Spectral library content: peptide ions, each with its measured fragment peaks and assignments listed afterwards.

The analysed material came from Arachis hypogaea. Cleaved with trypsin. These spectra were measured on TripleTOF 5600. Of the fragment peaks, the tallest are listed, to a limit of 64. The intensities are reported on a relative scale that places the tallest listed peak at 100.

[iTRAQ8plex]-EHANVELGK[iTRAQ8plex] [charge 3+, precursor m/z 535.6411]
110.068[56] [imm. H] 136.070[56]
143.094[35] 145.102[40]
147.104[33] 161.106[37]
171.111[26] 201.176[100]
201.186[27] 203.182[47]
205.190[27] 219.189[63]
221.189[52] 230.126[57]
281.046[32] 288.195[53]
288.209[30] 305.197[63]
305.208[46] [tag ion] 322.230[20]
323.224[44] 327.124[25]
349.227[40] 362.245[26]
374.242[22] 376.237[18]
392.245[29] 414.245[22]
420.244[20] 434.249[63] [b1]
442.277[19] 451.314[83] [y1]
491.292[21] 508.339[69] [y2]
520.311[21] 527.311[20]
538.852[22] 548.383[26]
549.308[25] [b7++] 552.374[20]
555.299[22] 571.309[29] [b2]
588.323[38] 611.326[42]
621.428[20] [y3] 641.372[31]
645.377[27] 659.395[20]
671.376[19] 706.391[20]
710.389[33] 724.358[21]
724.455[42] 732.460[23] [y4-H2O]
756.387[54] [b4] 855.459[25] [b5]
904.479[21] 967.513[25]
984.473[25] 1008.679[19]
1038.558[34] 1047.513[26]
1069.674[27] 1334.684[36]
Match probability: 99%

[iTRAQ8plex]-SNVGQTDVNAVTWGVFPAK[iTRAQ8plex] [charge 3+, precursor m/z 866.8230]
130.060[14] 141.094[11]
143.097[12] 145.094[7]
145.104[6] 147.102[8]
159.087[38] 186.083[14]
201.176[27] 203.178[8]
219.187[24] 221.191[7]
244.104[14] 255.112[7]
260.135[7] 285.155[8] [internal VGQ]
288.131[7] 305.211[14]
310.205[8] [y3++] 343.174[7]
345.152[13] 374.227[6]
392.238[15] [b1] 446.243[7]
451.319[47] [y1] 494.751[7]
501.235[7] 506.272[11]
506.293[36] [b2] 522.357[10] [y2]
522.375[6] 577.358[7] [a3]
605.358[59] [b3] 619.415[100] [y3]
620.401[8] 662.366[10]
662.387[14] [b4] 766.468[16] [y4]
766.499[49] 790.436[20] [b5]
790.465[21] 791.425[8]
891.508[11] 922.554[7]
922.571[21] [y6] 922.601[14]
1006.515[8] [b7] 1006.527[42]
1006.554[33] 1007.501[14]
1105.563[6] [b8] 1105.613[19]
1108.696[7] 1219.635[12] [b9]
1219.667[10] 1290.667[84] [b10]
1290.693[12] 1290.717[11]
1389.756[9] 1389.787[6]
1473.820[6] 1490.787[7] [b12]
1658.834[6] [b13-H2O] 1689.865[6]
Match probability: 99%

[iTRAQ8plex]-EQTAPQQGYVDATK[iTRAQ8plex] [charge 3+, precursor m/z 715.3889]
126.051[12] 136.071[39]
141.089[12] 143.096[17]
145.098[25] 159.098[10]
161.105[10] 193.095[15]
201.171[19] 201.184[31]
215.114[12] 219.189[47]
221.091[22] 226.115[35]
233.123[10] 235.143[12]
323.208[9] 334.180[10]
337.146[12] 348.153[8]
354.166[19] 354.185[16]
394.171[12] 406.254[12] [a1]
411.190[17] 432.232[8]
434.244[16] 434.257[18] [b1]
451.325[36] [y1] 518.245[8]
533.317[8] 546.265[14]
552.371[30] [y2] 562.300[19]
562.333[12] 563.321[14]
619.310[14] 619.346[11]
623.400[20] [y3] 623.426[12]
635.376[10] [a3] 645.343[21] [b3-H2O]
645.372[14] 663.331[12]
663.370[35] [b3] 690.355[8]
706.405[29] [a4] 733.413[10]
734.359[16] 734.377[20]
734.398[100] [b4] 734.419[41]
734.435[16] 738.410[26]
738.458[19] 837.518[33]
931.516[12] [a6] 959.503[31] [b6]
959.543[14] 1057.601[21] [y7]
1127.586[10] [b8-NH3] 1144.583[33] [b8]
1144.615[33] 1168.640[10]
Match probability: 99%

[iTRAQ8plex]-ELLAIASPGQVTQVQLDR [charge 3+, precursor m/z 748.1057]
145.101[5] 155.075[4]
172.103[7] 175.115[15]
201.180[7] 219.187[5]
230.107[6] 255.083[7]
283.139[30] 305.205[4]
329.179[4] 354.214[5]
370.171[4] [internal SPGQ] 382.206[6]
403.230[7] [y3] 434.256[24] [b1]
451.315[7] 519.340[4] [a2]
531.292[13] [y4] 531.307[5]
547.345[48] [b2] 612.327[5] [y11-NH3++]
630.365[18] [y5] 632.420[4] [a3]
632.446[4] 660.421[6] [b3]
660.432[49] 677.370[4]
703.464[4] [a4] 731.454[12] [b4]
731.470[100] 732.459[17]
758.421[14] [y6] 758.447[5]
842.459[8] 844.524[11]
844.534[7] 844.553[26] [b5]
844.573[20] 844.593[4]
859.437[6] 859.486[57]
860.461[6] 915.579[14] [b6]
915.603[16] 915.630[8]
958.561[24] 958.597[5]
984.593[7] [b7-H2O] 984.636[7]
1002.635[30] 1086.627[5]
1143.647[20] 1222.585[5]
1240.667[13] [y11] 1240.677[19]
1240.701[43] 1240.736[14]
1241.723[5] 1327.705[8] [y12]
1327.722[5] 1327.749[11]
1494.792[6] [y14-NH3] 1494.841[5]
Match probability: 99%